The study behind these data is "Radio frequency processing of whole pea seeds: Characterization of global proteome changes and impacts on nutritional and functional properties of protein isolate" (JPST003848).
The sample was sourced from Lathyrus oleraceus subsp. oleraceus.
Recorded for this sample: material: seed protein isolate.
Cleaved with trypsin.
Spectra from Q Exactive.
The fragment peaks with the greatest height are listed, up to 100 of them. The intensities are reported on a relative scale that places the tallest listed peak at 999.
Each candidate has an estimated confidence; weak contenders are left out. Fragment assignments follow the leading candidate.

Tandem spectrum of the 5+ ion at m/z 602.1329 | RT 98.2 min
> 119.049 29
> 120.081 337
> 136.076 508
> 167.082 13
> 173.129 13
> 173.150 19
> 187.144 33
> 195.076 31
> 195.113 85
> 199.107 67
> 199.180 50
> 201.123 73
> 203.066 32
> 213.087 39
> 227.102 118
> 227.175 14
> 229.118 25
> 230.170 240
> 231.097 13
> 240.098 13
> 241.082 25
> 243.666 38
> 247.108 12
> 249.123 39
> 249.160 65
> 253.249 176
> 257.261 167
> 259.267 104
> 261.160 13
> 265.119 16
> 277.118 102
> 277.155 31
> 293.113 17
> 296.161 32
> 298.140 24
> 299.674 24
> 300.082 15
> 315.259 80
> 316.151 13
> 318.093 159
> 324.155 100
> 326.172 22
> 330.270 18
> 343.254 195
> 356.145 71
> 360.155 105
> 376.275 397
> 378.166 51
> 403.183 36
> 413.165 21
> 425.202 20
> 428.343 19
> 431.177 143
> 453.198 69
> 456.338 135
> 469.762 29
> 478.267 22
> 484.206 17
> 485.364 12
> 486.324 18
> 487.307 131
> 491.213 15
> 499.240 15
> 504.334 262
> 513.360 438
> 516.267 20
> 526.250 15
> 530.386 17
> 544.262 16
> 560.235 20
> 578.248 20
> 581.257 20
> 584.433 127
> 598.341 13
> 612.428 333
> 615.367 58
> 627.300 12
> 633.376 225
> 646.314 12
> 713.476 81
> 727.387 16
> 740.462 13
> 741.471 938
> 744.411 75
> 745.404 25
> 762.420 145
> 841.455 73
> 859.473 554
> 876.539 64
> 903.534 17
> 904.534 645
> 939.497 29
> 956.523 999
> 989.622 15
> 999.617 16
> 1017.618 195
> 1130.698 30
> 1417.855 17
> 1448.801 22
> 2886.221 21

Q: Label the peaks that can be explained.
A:
120.081	immonium F
136.076	immonium Y
173.129	int. IS-CO
195.113	int. PP
199.107	int. PE-CO
199.180	int. II-CO
201.123	int. IS
203.066	int. SD
213.087	int. ET-H2O
227.102	int. PE
227.175	int. II
229.118	int. VE
230.170	cleaved tag
231.097	int. ET
249.123	int. FE-CO
249.160	int. YI-CO
261.160	int. IF
265.119	int. EY-CO
277.118	int. FE
277.155	int. YI
293.113	int. EY
298.140	int. ISD-H2O
300.082	int. SDD-H2O
315.259	a1+
316.151	int. ISD
318.093	int. SDD
324.155	int. PPE
343.254	b1+
356.145	int. PEE
360.155	int. FET-H2O
376.275	y1+
378.166	int. FET
428.343	a2+
431.177	int. ISDD
453.198	int. PPEE
456.338	b2+
469.762	y6-H2O++
484.206	int. PEEQ
485.364	a3+
486.324	y2-H2O+
487.307	y2-NH3+
491.213	int. DDIF
504.334	y2+
513.360	b3+
581.257	int. PPEEQ
584.433	a4+
612.428	b4+
615.367	y3-H2O+
633.376	y3+
713.476	a5+
741.471	b5+
744.411	y4-H2O+
762.420	y4+
841.455	y5-H2O+
859.473	y5+
876.539	a6+
904.534	b6+
939.497	y6-NH3+
956.523	y6+
989.622	a7+
999.617	b7-H2O+
1017.618	b7+
1130.698	b8+

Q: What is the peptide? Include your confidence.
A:
1. [TMT6plex]-LIGVEYIISDDIFETLPPEEQK[TMT6plex] - 99%

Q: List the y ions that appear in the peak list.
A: y1, y2, y3, y4, y5 and y6.